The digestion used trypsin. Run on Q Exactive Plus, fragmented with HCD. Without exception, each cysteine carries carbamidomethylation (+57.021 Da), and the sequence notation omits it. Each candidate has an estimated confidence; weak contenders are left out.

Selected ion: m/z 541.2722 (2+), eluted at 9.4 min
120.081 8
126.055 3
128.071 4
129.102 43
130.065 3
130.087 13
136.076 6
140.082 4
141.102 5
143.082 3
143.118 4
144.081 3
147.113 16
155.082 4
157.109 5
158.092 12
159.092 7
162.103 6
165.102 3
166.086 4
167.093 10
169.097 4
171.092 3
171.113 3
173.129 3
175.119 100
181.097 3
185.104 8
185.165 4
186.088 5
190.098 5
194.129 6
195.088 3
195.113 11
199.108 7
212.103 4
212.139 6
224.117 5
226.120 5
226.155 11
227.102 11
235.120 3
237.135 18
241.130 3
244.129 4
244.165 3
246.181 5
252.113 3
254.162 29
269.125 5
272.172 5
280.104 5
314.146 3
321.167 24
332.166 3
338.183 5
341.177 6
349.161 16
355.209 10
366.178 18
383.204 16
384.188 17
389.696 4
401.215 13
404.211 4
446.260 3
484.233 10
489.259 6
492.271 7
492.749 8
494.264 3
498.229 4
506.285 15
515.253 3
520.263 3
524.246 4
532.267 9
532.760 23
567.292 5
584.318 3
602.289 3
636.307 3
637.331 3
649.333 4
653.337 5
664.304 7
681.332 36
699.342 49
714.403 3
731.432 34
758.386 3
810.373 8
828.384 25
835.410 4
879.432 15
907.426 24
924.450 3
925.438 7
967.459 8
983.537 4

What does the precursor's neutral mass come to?
Evaluating 2 × (m/z − 1.00728) gives 1080.530 Da.

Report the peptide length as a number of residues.
Length: 9 residues.

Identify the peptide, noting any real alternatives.
1. PREPSNPER | near certain

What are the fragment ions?
175.119 = y1, 699.342 = y6, 681.332 = b6, 254.162 = b2, 828.384 = y7, 907.426 = b8, 532.760 = parent-17^2, 366.178 = b3-17, 237.135 = b2-17, 384.188 = y3-17, 383.204 = b3, 879.432 = a8, 401.215 = y3, 158.092 = y1-17, 227.102 = internal EP, 484.233 = y8-17^2, 355.209 = a3, 532.267 = parent-18^2, 492.749 = y8^2, 810.373 = y7-18, 967.459 = y8-17, 199.108 = internal EP-28, 664.304 = b6-17, 567.292 = b5, 157.109 = y1-18, 653.337 = a6, 212.103 = internal NP, 498.229 = y4-17, 389.696 = b7^2, 602.289 = y5, 332.166 = b6-18^2, 515.253 = y4

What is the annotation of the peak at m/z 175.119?
The signal at m/z 175.119 is annotated y1: the last residue (R), charge 1+.

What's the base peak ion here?
m/z 175.119 = y1; the last residue (R), charge 1+.

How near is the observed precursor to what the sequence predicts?
The deviation from the calculated m/z of 541.2729 is -1.3 ppm.